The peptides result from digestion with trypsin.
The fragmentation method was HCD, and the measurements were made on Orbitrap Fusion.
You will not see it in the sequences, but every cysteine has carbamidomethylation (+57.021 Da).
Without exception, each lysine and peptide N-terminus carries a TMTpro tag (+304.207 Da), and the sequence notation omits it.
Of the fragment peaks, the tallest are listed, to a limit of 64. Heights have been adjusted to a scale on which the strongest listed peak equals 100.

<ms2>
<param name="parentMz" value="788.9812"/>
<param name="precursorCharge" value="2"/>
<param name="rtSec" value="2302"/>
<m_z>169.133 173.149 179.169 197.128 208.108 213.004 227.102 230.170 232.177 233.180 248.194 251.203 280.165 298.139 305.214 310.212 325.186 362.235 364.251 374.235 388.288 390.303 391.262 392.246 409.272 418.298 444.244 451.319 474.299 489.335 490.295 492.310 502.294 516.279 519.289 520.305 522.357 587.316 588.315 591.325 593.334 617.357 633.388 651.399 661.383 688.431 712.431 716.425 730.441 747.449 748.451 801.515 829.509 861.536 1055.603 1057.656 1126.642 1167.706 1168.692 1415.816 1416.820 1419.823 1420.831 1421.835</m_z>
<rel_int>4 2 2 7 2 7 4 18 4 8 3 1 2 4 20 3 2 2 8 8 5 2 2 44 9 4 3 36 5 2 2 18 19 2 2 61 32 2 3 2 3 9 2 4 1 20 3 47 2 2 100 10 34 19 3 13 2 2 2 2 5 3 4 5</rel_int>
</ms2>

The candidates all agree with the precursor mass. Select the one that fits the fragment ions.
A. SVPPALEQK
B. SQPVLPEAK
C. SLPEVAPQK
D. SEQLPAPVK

Which one? B, SQPVLPEAK.

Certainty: 99%
Peak assignments: 169.133: int(PV-CO), 197.128: int(PV), 227.102: int(PE), 298.139: int(PEA), 305.214: whole tag, 310.212: int(PVL), 325.186: int(QPV), 364.251: a1, 392.246: b1, 451.319: y1, 492.310: a2, 502.294: b2-H2O, 520.305: b2, 522.357: y2, 617.357: b3, 633.388: y3-H2O, 651.399: y3, 688.431: a4, 716.425: b4, 730.441: y4-H2O, 748.451: y4, 801.515: a5, 829.509: b5, 861.536: y5, 1055.603: b7, 1057.656: y7, 1126.642: b8, 1167.706: y8-H2O, 1168.692: y8-NH3